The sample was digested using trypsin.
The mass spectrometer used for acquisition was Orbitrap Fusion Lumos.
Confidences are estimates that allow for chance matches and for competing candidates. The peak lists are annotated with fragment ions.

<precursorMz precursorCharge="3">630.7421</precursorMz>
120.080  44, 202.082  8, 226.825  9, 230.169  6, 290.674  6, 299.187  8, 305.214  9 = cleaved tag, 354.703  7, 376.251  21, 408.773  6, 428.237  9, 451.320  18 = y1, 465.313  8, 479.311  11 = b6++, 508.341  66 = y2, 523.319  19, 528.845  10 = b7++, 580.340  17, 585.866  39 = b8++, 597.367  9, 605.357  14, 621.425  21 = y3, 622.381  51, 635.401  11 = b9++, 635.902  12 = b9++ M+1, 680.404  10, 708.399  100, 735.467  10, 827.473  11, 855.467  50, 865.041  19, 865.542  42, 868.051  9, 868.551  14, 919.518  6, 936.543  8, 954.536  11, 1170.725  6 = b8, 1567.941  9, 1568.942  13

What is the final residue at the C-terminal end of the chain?
K (lysine).

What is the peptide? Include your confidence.
[+304.2071]-GRLNVLVNVLGK[+304.2071] (0.99)
Looks chimeric with: [+304.2071]-AFGQFVNSLNGK[+304.2071] [z=3] - b2 523.319, b3 580.340, y3 622.381, b4 708.399, y4 735.467, b5 855.467, y6 936.543, b6 954.536